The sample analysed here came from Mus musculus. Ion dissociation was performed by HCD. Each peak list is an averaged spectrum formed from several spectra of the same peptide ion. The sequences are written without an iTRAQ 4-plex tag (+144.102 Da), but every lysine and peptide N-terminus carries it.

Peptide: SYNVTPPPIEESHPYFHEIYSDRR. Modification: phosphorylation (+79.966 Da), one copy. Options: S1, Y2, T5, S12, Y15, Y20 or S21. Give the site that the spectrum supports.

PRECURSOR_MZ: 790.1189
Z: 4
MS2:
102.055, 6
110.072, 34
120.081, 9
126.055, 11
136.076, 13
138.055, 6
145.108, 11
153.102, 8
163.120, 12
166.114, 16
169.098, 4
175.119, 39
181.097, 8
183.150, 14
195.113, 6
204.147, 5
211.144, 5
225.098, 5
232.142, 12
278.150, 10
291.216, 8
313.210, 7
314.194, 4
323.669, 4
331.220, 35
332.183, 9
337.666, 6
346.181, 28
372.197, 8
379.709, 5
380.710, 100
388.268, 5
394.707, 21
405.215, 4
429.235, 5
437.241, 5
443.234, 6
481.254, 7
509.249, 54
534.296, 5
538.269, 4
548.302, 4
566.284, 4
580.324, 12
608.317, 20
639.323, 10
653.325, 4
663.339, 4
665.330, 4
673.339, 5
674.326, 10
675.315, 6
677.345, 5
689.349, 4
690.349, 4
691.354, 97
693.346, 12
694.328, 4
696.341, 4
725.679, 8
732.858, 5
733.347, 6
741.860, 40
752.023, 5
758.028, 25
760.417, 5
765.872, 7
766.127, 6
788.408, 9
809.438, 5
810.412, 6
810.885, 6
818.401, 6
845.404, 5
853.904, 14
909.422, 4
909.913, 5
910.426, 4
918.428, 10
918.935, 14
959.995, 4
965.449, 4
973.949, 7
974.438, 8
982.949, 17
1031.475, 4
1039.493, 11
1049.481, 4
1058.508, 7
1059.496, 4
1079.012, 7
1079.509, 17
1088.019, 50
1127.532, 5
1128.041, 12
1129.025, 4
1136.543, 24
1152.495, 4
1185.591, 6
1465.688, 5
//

A modification at T5 accounts for b3 at 509.249 and b4 at 608.317, whereas one at Y2 does not. Looking at b1 at 232.142, b3 at 509.249 and b4 at 608.317, the match is with T5, not with S1. Ion evidence (y18^3 at 758.028, y17^2 at 1088.019 and y18^2 at 1136.543) fits T5, not S12. The modification is placed on T5, which gives SYNVT[+79.9663]PPPIEESHPYFHEIYSDRR.

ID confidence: secure, 99%
Identified fragments: imm. E (102.055), imm. H (110.072), imm. F (120.081), imm. Y (136.076), intact tag (145.108), y2^2 (166.114), y1 (175.119), internal PI-28 (183.150), internal PP (195.113), a1 (204.147), internal PI (211.144), internal SH (225.098), b1 (232.142), y2-18 (313.210), y2-17 (314.194), y2 (331.220), y6^2 (405.215), internal PPIE (437.241), a3 (481.254), b3 (509.249), internal PPPIE (534.296), y8^2 (538.269), internal PPIEE (566.284), a4 (580.324), b4 (608.317), internal PPPIEE (663.339), b5-98 (691.354), y5 (696.341), y17^3 (725.679), y11-18^2 (732.858), y11-17^2 (733.347), y11^2 (741.860), y18^3 (758.028), b6-98 (788.408), y13^2 (853.904), y14-18^2 (909.422), y14-17^2 (909.913), y14-17^2+i (910.426), y14^2 (918.428), y14^2+i (918.935), y15-18^2 (973.949), y15-17^2 (974.438), y15^2 (982.949), y16^2 (1039.493), y8-17 (1058.508), y8-17+i (1059.496), y17-18^2 (1079.012), y17-17^2 (1079.509), y17^2 (1088.019), y18-18^2 (1127.532), y18-17^2 (1128.041), y18^2 (1136.543), y11-17 (1465.688)